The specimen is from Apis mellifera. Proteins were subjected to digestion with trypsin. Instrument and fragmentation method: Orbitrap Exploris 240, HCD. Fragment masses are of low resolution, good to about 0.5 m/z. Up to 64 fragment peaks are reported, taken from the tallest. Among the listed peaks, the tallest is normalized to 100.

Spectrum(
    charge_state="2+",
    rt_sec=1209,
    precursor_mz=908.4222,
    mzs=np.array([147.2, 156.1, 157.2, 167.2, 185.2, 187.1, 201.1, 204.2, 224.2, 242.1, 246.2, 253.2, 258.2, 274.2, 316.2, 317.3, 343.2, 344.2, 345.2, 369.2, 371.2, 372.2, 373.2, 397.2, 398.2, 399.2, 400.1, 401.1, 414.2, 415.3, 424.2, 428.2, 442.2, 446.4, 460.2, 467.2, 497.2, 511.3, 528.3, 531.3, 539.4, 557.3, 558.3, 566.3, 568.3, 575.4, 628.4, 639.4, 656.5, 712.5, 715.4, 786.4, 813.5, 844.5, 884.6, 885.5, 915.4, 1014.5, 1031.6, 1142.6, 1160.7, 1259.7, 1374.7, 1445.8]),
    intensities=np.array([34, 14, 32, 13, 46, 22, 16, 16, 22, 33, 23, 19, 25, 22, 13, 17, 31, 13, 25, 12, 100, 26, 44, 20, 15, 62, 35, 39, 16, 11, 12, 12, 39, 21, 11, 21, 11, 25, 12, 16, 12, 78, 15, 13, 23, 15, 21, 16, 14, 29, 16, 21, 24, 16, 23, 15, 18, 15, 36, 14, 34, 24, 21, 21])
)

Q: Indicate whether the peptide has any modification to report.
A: No, none to report.

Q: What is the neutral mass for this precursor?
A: Evaluating 2 × (m/z − 1.00728) gives 1814.830 Da.

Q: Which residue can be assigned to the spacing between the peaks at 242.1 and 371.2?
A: The distance between the peaks is 129.1, which fits the residue mass of glutamate (E), 129.0.

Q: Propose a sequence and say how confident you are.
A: PSGEADVEFATHEEAVK (0.99)

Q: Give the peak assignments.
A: y1 +K at 147.2, y2 +V at 246.2, y3 +A at 317.3, y4 +E at 446.4, y5 +E at 575.4, y6 +H at 712.5, y7 +T at 813.5, y8 +A at 884.6, y9 +F at 1031.6, y10 +E at 1160.7, y11 +V at 1259.7, y12 +D at 1374.7, y13 +A at 1445.8, b2 +PS at 185.2, b3 +G at 242.1, b4 +E at 371.2, b5 +A at 442.2, b6 +D at 557.3, b7 +V at 656.5, y4-18 at 428.2, y9-17 at 1014.5, y10-18 at 1142.6, b2-18 at 167.2, b3-18 at 224.2, b5-18 at 424.2, a2 at 157.2, a4 at 343.2, a5 at 414.2, a7 at 628.4, b4 iso1 at 372.2, b6 iso1 at 558.3, y8 iso1 at 885.5

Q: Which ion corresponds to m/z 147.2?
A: m/z 147.2 = y1; the last residue (K), charge 1+.